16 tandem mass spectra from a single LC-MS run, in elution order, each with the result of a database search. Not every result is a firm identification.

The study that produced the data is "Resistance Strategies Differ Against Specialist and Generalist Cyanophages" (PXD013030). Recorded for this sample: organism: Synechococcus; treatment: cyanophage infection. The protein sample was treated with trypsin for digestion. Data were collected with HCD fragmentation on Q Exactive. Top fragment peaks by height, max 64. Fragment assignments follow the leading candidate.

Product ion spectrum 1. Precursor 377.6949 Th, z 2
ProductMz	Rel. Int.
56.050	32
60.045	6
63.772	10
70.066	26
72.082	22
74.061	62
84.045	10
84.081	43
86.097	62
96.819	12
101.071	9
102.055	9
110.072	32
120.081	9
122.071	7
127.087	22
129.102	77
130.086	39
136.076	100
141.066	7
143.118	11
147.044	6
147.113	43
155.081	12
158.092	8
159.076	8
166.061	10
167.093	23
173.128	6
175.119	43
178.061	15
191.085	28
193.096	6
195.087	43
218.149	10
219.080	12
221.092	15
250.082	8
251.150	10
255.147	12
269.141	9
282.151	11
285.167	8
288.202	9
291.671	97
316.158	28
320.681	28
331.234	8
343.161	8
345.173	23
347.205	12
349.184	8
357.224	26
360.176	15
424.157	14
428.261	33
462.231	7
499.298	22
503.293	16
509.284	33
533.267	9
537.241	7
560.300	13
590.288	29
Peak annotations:
84.081	immonium K-17
86.097	immonium L/I
110.072	immonium H
129.102	y1-18
130.086	y1-17
147.113	y1
167.093	a2
195.087	b2
218.149	y2
331.234	y3
343.161	internal NDL
349.184	y6^2
424.157	b4
537.241	b5
560.300	y5
Best match: GHNDLAK - firm

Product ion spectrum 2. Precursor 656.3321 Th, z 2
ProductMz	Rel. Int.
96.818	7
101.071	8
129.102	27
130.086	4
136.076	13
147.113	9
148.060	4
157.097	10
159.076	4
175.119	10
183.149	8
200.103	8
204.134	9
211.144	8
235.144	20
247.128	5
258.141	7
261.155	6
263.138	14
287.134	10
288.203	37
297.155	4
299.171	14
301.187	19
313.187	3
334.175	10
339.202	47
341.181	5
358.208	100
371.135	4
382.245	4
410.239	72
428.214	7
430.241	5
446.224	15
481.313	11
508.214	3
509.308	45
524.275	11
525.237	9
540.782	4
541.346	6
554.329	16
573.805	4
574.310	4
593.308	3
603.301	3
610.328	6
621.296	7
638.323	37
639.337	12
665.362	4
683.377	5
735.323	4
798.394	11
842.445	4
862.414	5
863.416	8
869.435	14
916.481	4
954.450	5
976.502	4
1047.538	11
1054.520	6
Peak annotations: no ion series assigned
Best match: unidentified

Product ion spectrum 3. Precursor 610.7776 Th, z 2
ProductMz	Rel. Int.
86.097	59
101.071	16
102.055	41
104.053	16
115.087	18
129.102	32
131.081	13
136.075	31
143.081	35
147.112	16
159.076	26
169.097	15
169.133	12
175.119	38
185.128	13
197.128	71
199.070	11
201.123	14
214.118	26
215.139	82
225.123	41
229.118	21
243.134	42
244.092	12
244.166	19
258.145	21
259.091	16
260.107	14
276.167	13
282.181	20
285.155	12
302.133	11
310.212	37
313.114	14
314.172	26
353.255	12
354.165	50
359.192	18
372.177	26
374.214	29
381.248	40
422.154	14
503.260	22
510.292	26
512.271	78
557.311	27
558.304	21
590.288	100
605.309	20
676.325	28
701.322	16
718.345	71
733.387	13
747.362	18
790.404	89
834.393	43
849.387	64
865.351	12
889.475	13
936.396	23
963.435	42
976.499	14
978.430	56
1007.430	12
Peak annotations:
86.097	immonium L/I
104.053	immonium M
115.087	a2
129.102	y1-18
143.081	b2
147.112	y1
214.118	b3
244.166	y2
285.155	b4
865.351	y7
936.396	y8
1007.430	y9
Best match: AAAAADDM(+31.99)DLPK - speculative

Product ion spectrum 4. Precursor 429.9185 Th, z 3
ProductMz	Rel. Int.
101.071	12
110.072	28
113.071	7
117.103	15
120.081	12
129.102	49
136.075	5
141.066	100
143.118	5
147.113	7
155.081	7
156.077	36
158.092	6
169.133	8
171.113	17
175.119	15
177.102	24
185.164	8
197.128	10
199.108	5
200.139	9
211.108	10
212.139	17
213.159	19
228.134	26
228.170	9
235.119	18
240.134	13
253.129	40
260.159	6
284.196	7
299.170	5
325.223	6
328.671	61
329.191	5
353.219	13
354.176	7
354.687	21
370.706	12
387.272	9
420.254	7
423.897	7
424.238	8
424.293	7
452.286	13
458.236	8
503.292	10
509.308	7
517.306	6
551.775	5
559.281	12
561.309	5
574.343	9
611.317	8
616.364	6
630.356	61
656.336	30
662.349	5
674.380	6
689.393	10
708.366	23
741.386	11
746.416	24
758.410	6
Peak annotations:
101.071	a1
129.102	y1-18
147.113	y1
200.139	a2
211.108	b2-17
228.134	b2
689.393	y8
758.410	y9-18
Best match: QVIAVSSGKGGVGK via the M+1 peak - speculative; else NIIAVSSGKGGVGK via the M+1 peak - speculative
The evidence is split between these peptides.

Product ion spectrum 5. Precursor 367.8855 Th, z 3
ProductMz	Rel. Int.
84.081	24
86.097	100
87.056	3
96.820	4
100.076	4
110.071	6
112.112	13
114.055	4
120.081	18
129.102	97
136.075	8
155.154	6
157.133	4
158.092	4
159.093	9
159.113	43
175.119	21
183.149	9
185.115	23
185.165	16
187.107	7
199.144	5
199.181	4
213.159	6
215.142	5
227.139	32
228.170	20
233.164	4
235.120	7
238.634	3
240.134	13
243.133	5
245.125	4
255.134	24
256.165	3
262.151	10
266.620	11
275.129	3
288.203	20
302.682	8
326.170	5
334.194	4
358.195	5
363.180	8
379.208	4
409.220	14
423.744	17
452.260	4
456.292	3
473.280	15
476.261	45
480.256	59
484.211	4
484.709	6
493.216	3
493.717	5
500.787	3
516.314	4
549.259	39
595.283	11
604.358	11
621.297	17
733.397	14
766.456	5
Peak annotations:
86.097	immonium L/I
110.071	immonium H
158.092	y1-17
175.119	y1
288.203	y2
334.194	y8^3
452.260	y7^2
500.787	y8^2
516.314	y4
766.456	y6
Best match: VPHHLLDLR via the M+2 peak - good

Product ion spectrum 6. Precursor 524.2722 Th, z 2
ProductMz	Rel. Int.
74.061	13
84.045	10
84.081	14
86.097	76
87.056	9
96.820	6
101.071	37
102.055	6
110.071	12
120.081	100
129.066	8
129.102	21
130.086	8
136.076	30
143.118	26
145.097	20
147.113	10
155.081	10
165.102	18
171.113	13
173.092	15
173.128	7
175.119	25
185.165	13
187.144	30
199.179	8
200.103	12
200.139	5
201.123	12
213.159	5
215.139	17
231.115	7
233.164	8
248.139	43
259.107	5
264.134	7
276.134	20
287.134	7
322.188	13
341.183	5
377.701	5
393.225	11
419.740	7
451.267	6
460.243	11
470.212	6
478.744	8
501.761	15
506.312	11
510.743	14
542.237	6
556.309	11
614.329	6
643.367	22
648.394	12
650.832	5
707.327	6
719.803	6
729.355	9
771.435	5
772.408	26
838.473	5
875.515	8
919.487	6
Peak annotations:
84.045	immonium E-18
86.097	immonium L/I
101.071	a1
102.055	immonium E
110.071	immonium H
120.081	immonium F
129.066	b1
175.119	y1
248.139	a2
276.134	b2
322.188	y5^2
377.701	y6-18^2
393.225	y3
460.243	y7^2
506.312	y4
542.237	b4
643.367	y5
772.408	y6
919.487	y7
Best match: (+57.02)-AFEHIFAR - fair

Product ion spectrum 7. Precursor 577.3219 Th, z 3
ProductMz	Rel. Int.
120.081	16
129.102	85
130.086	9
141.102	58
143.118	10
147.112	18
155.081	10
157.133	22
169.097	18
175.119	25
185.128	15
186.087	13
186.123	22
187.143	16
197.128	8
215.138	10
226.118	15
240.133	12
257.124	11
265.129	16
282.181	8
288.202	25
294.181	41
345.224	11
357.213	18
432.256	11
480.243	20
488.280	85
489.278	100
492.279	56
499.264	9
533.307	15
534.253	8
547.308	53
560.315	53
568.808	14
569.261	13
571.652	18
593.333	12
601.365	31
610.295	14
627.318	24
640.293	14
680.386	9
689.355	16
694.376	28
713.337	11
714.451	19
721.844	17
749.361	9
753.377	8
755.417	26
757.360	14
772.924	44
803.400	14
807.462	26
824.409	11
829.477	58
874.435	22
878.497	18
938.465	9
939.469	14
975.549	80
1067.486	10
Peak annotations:
120.081	immonium F
129.102	y1-18
130.086	y1-17
147.112	y1
226.118	b2-17
257.124	internal GQA
282.181	internal PAL
294.181	y2
480.243	y4
488.280	y9^2
499.264	b5
560.315	b11-18^2
571.652	prec-17^3
593.333	y5
610.295	b6-17
627.318	b6
680.386	y13^2
694.376	y6
755.417	b7
772.924	y15^2
807.462	y7
878.497	y8
975.549	y9
Best match: K(+57.02)GQAGQKPALTIGEFK - tentative; else (+57.02)-KGQAGQKPALTIGEFK - speculative
Same sequence; the site is what is uncertain.

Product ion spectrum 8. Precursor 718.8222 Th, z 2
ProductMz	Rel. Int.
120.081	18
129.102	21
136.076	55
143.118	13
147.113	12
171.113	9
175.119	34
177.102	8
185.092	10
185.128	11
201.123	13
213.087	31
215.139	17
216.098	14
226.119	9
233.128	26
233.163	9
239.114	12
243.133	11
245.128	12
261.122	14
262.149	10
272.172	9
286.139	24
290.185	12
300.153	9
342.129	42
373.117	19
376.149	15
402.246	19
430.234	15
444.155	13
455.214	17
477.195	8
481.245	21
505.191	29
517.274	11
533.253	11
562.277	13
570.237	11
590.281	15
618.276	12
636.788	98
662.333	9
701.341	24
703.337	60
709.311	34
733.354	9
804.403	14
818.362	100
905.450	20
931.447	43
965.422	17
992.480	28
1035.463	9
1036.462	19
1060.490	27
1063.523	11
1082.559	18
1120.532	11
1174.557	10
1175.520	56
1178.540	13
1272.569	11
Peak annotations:
175.119	y1
373.117	b3
444.155	b4
662.333	y5
709.311	prec-18^2
804.403	y7
905.450	y8
992.480	y9
1063.523	y10
1178.540	y11
Best match: C(+57.02)PDASTAAQMVER via the M+1 peak - firm

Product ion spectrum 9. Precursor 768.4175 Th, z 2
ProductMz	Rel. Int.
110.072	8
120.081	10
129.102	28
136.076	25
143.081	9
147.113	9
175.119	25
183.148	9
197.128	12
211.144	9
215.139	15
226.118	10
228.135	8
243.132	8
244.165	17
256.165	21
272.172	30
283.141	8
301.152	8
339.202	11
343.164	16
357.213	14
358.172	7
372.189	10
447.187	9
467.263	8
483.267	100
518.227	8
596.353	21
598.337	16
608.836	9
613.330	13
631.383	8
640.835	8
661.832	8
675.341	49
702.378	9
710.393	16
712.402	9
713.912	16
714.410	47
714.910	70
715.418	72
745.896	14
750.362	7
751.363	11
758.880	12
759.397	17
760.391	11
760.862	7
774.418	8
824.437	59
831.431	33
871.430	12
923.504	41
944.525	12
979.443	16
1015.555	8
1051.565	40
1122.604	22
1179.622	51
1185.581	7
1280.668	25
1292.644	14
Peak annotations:
143.081	b2
175.119	y1
183.148	internal LP-28
197.128	internal LT-18
211.144	internal LP
215.139	internal LT
228.135	internal QV
256.165	b3
272.172	y2
339.202	b4-18
357.213	b4
358.172	internal TGAQ
467.263	b6-18
483.267	y4
596.353	y5
613.330	b7
640.835	y12^2
710.393	y6
712.402	b8
824.437	y7
923.504	y8
1051.565	y9
1122.604	y10
1179.622	y11
1280.668	y12
Best match: AALTGAQVNNLPNPR - firm

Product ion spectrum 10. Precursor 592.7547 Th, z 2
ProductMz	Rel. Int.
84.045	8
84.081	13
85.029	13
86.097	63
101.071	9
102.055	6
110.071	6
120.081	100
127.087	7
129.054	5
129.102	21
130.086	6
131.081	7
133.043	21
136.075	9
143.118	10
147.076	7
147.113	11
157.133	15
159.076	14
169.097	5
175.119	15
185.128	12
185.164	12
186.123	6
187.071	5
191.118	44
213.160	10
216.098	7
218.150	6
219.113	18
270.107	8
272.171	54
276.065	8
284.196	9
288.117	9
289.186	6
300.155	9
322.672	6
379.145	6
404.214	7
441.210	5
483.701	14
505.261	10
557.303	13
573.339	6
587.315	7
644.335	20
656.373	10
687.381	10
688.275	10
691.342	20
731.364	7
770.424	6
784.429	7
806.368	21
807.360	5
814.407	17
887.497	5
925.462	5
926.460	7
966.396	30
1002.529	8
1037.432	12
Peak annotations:
84.081	immonium K-17
120.081	immonium F
129.102	y1-18
130.086	y1-17
133.043	immonium C(cam)
147.113	y1
191.118	a2
218.150	y2
219.113	b2
270.107	internal TDA-18
288.117	internal TDA
289.186	y3
379.145	b3
404.214	y4
483.701	y8^2
505.261	y5
691.342	y6
806.368	y7
966.396	y8
1037.432	y9
Best match: FAC(+57.02)DWTDAAK - firm

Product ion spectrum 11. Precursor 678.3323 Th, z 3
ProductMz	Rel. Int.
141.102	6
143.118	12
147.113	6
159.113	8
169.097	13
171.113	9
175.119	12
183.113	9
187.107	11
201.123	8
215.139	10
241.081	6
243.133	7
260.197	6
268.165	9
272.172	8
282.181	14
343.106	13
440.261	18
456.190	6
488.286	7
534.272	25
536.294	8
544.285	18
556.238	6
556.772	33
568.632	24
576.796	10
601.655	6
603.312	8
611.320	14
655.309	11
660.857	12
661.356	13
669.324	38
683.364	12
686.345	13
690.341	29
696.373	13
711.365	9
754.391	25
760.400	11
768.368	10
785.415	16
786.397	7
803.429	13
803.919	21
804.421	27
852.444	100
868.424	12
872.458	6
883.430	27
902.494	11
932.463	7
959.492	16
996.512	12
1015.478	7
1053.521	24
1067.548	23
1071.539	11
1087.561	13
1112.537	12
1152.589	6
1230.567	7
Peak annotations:
175.119	y1
488.286	y4
603.312	y5
669.324	b5-17
686.345	b5
690.341	y6
785.415	b6
786.397	y7-17
803.429	y7
872.458	b7
932.463	y8
1230.567	b10
Best match: (+57.02)-RELTEVSNDEISDAIER - tentative; else RELTE(+57.02)VSNDEISDAIER - speculative; else RE(+57.02)LTEVSNDEISDAIER - speculative
Same sequence; the site is what is uncertain.

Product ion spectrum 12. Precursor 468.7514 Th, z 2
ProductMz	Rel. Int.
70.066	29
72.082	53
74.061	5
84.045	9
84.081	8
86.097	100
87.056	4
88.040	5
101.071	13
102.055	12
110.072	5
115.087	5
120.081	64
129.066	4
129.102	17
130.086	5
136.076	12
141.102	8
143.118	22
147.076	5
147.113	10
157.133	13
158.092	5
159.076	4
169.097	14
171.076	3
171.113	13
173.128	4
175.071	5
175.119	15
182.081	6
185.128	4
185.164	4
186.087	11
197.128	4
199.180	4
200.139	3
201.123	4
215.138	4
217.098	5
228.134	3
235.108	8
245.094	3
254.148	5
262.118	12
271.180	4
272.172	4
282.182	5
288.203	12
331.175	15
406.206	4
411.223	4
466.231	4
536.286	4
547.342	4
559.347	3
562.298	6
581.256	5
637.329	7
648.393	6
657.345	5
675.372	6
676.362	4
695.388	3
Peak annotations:
72.082	immonium V
84.081	immonium K-17
86.097	immonium L/I
87.056	immonium N
120.081	immonium F
129.102	y1-18
130.086	y1-17
143.118	internal LG-28
147.113	y1
171.113	internal LG
200.139	internal NL-28
228.134	internal NL
245.094	b2-17
262.118	b2
331.175	y2-18
406.206	y3
562.298	y5
Best match: FNLGVGW(+15.99)K - tentative

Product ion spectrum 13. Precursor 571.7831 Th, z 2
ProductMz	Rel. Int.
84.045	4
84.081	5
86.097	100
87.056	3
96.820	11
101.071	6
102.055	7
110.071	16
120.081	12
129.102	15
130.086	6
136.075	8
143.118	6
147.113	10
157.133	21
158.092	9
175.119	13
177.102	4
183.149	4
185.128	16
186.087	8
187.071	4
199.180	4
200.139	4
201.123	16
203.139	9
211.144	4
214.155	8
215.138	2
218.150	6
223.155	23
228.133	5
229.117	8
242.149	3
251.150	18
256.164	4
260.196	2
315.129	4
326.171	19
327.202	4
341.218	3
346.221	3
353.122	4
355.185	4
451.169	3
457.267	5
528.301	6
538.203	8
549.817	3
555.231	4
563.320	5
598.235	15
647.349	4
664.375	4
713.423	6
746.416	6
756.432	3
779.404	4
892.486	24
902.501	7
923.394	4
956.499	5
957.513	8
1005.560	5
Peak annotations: no ion series assigned
Best match: no confident match

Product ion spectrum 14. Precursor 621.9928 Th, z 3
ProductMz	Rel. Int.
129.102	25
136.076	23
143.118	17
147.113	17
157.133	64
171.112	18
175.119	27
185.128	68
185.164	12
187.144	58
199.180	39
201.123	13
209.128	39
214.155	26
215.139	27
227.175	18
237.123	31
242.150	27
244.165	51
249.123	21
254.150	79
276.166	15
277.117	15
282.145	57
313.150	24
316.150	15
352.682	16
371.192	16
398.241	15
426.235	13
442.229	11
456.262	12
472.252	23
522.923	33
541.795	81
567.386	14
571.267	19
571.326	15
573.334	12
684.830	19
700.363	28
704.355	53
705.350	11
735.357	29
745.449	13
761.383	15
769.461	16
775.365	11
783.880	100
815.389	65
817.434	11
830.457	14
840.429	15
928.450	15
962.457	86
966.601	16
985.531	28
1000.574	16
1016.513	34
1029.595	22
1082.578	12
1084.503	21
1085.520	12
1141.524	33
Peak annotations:
129.102	y1-18
147.113	y1
157.133	a2
185.128	b2
244.165	y2
313.150	internal PTN
426.235	internal IPTN
442.229	y4-18
522.923	y14^3
571.267	y10^2
684.830	y12^2
775.365	y14-17^2
783.880	y14^2
840.429	y15^2
1084.503	y9
1141.524	y10
Best match: ALIPTNIGPHDFQS(+27.99)TPK - tentative; else ALIPTNIGPHDFQST(+27.99)PK - speculative
Same sequence; the site is what is uncertain.

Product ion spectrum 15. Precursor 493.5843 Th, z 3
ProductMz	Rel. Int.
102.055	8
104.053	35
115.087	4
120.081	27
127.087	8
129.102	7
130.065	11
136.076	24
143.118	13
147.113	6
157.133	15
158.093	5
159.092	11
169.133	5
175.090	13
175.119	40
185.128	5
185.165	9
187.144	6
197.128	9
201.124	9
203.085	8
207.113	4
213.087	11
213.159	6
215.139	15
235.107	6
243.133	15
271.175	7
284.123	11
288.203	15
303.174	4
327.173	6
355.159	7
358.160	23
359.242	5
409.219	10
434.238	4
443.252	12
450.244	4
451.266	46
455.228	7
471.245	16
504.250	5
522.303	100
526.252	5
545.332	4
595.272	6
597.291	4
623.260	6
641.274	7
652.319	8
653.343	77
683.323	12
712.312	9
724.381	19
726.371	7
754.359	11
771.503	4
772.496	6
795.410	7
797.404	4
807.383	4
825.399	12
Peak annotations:
102.055	immonium E
104.053	immonium M
136.076	immonium Y
158.093	y1-17
175.090	internal AM-28
175.119	y1
203.085	internal AM
207.113	internal AY-28
213.087	internal PD
215.139	a2
235.107	internal AY
243.133	b2
271.175	y2-17
284.123	internal PDA
288.203	y2
327.173	y5^2
355.159	internal PDAA
358.160	b3
434.238	y3-17
443.252	a4
451.266	y3
471.245	b4
504.250	y9^2
522.303	y4
653.343	y5
683.323	b6
724.381	y6
754.359	b7
795.410	y7
797.404	a8
807.383	b8-18
825.399	b8
Best match: LEDLPDAAMAYLR via the M+1 peak - firm

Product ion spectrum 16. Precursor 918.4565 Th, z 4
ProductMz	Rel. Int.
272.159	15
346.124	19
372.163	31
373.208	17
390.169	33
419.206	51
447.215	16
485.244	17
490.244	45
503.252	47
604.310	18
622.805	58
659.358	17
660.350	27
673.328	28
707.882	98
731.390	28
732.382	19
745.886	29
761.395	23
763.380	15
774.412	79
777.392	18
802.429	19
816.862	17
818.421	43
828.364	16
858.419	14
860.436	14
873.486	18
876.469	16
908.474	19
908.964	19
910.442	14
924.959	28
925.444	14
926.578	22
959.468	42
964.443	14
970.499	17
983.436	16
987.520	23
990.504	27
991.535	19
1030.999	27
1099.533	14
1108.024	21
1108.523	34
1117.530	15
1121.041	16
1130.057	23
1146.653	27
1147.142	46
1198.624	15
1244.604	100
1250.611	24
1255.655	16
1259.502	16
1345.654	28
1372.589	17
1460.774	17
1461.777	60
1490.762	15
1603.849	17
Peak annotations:
604.310	y5
622.805	y11^2
673.328	y12^2
774.412	y7
873.486	y8
924.959	y17-18^2
925.444	y17-17^2
970.499	y9-17
987.520	y9
1244.604	y11
1345.654	y12
Best match: AVGFGDEDFGKPILGIAN(+0.98)GYSTITPC(+57.02)NVGLNDLSR via the M+2 peak - tentative; else AVGFGDEDFGKPILGIANGYSTITPC(+57.02)NVGLNDLSR via the M+3 peak - speculative
The 1 Da shift has two readings: isotope or deamidation.